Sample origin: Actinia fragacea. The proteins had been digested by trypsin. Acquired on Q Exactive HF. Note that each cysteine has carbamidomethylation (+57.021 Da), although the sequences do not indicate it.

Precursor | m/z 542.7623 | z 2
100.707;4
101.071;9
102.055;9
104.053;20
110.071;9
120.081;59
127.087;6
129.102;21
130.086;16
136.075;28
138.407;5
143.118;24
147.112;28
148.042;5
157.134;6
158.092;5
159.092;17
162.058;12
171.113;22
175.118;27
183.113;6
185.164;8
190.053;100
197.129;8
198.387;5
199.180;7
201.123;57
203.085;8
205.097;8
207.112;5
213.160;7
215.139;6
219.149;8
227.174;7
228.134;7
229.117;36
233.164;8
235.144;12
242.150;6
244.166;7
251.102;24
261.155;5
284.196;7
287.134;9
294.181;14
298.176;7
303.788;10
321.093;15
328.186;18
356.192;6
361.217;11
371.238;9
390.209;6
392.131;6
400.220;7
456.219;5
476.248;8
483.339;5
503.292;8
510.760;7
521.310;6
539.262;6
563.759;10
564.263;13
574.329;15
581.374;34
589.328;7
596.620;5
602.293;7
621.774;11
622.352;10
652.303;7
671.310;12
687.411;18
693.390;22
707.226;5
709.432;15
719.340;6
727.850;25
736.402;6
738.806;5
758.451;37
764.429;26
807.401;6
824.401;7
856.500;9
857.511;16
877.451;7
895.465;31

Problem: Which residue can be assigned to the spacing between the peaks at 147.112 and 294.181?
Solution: Observed difference: 147.069. Matching residue: phenylalanine (F). Residue mass: 147.068.

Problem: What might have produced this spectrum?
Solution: [Acetyl]-M[Oxidation]MAATNLFK 98%

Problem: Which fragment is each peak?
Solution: 190.053 -> b1 | 120.081 -> imm. F | 895.465 -> y8 | 147.112 -> y1 | 764.429 -> y7 | 693.390 -> y6 | 129.102 -> y1-H2O | 104.053 -> imm. M | 130.086 -> y1-NH3 | 321.093 -> b2 | 294.181 -> y2 | 162.058 -> a1 | 622.352 -> y5 | 287.134 -> internal ATN | 476.248 -> internal TNLF | 400.220 -> internal ATNL | 510.760 -> prec-CH4SO++ | 877.451 -> y8-H2O | 521.310 -> y4 | 392.131 -> b3 | 261.155 -> y4++

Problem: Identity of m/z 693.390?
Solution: m/z 693.390 is y6: the last 6 residues (ATNLFK), charge 1+.